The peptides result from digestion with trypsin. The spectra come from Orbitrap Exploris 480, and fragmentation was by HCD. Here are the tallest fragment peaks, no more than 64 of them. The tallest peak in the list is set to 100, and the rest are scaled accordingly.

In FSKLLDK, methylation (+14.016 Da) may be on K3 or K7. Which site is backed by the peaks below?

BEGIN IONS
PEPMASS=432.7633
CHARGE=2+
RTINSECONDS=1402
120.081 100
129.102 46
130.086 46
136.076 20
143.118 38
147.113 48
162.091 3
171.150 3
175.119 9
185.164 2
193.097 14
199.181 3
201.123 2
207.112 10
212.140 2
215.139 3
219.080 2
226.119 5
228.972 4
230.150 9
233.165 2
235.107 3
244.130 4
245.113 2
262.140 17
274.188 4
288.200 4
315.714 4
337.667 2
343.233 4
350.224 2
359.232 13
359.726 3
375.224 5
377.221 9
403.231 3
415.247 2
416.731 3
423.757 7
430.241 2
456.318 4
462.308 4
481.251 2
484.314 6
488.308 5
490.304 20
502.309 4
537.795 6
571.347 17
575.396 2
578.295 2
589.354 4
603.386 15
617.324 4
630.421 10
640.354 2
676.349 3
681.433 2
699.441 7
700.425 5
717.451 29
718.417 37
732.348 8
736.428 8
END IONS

K3, not K7, is consistent with y_1 at 147.113, b_4 at 490.304 and b_6 at 718.417. The modification sits at K3, so the peptide is FSK[Methyl]LLDK.

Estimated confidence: highly likely
Peaks accounted for:
m/z 120.081: F immonium
m/z 129.102: y_1-H2O
m/z 130.086: y_1-NH3
m/z 147.113: y_1
m/z 207.112: a_2
m/z 212.140: internal-SK[Methyl]-H2O
m/z 230.150: internal-SK[Methyl]
m/z 235.107: b_2
m/z 244.130: y_2-H2O
m/z 245.113: y_2-NH3
m/z 262.140: y_2
m/z 315.714: y_5++
m/z 343.233: internal-SK[Methyl]L
m/z 350.224: y_6-H2O++
m/z 359.232: y_6++
m/z 375.224: y_3
m/z 377.221: b_3
m/z 423.757: precursor-H2O++
m/z 456.318: internal-SK[Methyl]LL
m/z 462.308: a_4
m/z 484.314: internal-K[Methyl]LLD
m/z 488.308: y_4
m/z 490.304: b_4
m/z 575.396: a_5
m/z 603.386: b_5
m/z 630.421: y_5
m/z 699.441: y_6-H2O
m/z 700.425: y_6-NH3
m/z 717.451: y_6
m/z 718.417: b_6